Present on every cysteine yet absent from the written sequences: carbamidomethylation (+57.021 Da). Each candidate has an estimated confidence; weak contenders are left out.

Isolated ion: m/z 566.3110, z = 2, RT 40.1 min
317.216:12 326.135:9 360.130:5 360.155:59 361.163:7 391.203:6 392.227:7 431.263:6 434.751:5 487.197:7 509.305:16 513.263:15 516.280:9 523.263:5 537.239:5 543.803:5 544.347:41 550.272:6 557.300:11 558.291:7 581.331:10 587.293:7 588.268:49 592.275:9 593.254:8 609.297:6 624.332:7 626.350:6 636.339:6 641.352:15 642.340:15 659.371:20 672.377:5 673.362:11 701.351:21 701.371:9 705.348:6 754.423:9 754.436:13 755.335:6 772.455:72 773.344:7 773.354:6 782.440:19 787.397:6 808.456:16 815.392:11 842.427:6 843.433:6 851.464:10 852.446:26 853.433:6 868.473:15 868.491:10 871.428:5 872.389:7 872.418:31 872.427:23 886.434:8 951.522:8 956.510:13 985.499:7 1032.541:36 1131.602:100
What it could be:
* VYN(-17.03)LDINGLK (moderate)
Precursor neutral mass: 1130.607 Da
Interpreted peaks:
317.216 12 y3
326.135 9 int N(-17.03)LD
360.130 5 unassigned
360.155 59 b3
361.163 7 unassigned
391.203 6 unassigned
392.227 7 unassigned
431.263 6 y4
434.751 5 unassigned
487.197 7 unassigned
509.305 16 unassigned
513.263 15 unassigned
516.280 9 unassigned
523.263 5 unassigned
537.239 5 unassigned
543.803 5 unassigned
544.347 41 y5
550.272 6 unassigned
557.300 11 parent-H2O²⁺
558.291 7 unassigned
581.331 10 unassigned
587.293 7 unassigned
588.268 49 b5
592.275 9 unassigned
593.254 8 unassigned
609.297 6 unassigned
624.332 7 unassigned
626.350 6 unassigned
636.339 6 unassigned
641.352 15 y6-H2O
642.340 15 y6-NH3
659.371 20 y6
672.377 5 unassigned
673.362 11 unassigned
701.351 21 b6
701.371 9 unassigned
705.348 6 unassigned
754.423 9 unassigned
754.436 13 y7-H2O
755.335 6 unassigned
772.455 72 y7
773.344 7 unassigned
773.354 6 unassigned
782.440 19 unassigned
787.397 6 a7
808.456 16 unassigned
815.392 11 b7
842.427 6 unassigned
843.433 6 unassigned
851.464 10 y8-H2O
852.446 26 y8-NH3
853.433 6 unassigned
868.473 15 unassigned
868.491 10 unassigned
871.428 5 unassigned
872.389 7 unassigned
872.418 31 b8
872.427 23 unassigned
886.434 8 unassigned
951.522 8 unassigned
956.510 13 unassigned
985.499 7 b9
1032.541 36 y9
1131.602 100 parent

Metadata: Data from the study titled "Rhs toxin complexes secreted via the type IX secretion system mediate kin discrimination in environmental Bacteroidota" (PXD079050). The biological source of the sample is Chryseobacterium nematophagum. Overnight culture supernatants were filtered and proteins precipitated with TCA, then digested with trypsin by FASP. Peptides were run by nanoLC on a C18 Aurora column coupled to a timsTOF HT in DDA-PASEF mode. Experimental condition: material: culture supernatant (secreted proteins); genotype: wild type; time: overnight culture; extract: TCA precipitation. Proteolytic enzyme: trypsin. Run on timsTOF HT.